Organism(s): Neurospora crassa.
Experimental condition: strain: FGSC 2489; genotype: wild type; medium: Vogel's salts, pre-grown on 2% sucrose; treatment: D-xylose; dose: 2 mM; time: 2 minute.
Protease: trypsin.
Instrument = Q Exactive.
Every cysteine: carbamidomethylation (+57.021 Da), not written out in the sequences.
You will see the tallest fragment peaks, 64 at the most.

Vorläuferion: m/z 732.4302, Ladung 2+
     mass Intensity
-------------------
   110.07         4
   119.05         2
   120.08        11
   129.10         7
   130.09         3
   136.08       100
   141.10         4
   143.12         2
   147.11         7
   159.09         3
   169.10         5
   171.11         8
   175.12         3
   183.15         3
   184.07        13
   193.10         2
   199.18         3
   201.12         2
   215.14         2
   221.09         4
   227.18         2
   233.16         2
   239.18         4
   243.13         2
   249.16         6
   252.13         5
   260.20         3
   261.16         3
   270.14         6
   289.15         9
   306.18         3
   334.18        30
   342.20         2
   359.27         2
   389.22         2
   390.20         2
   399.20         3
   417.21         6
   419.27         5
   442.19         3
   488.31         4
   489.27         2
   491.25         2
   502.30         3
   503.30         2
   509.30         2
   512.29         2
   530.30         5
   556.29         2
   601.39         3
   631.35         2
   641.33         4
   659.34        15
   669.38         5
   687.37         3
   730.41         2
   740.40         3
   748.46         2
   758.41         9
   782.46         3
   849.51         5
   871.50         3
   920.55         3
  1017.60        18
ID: IGYLPATFLEVLK
Probability: 99%
Mods: none
Formula: C72H114N14O18
Precursor error: +1.6 ppm
Explained intensity: 72%
Cleavages seen: 11 of 12
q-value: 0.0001
Neutral mass: 1462.846 Da
Stretches of unproven order: I1-G2
Assigned peaks: 147.11 is y1+ | 260.20 is y2+ | 359.27 is y3+ | 488.31 is y4+ | 601.39 is y5+ | 748.46 is y6+ | 849.51 is y7+ | 920.55 is y8+ | 1017.60 is y9+ | 509.30 is y9++ | 171.11 is b2+ | 334.18 is b3+ | 129.10 is y1-H2O+ | 130.09 is y1-NH3+ | 143.12 is a2+ | 306.18 is a3+ | 141.10 is internal PA-CO | 169.10 is internal PA | 193.10 is internal GY-CO | 215.14 is internal LE-CO | 221.09 is internal GY | 233.16 is internal FL-CO | 243.13 is internal LE | 252.13 is internal PAT-H2O | 261.16 is internal FL | 270.14 is internal PAT | 342.20 is internal LEV | 390.20 is internal FLE | 417.21 is internal PATF | 489.27 is internal FLEV | 491.25 is internal TFLE | 530.30 is internal PATFL | 659.34 is internal PATFLE | 120.08 is imm F | 136.08 is imm Y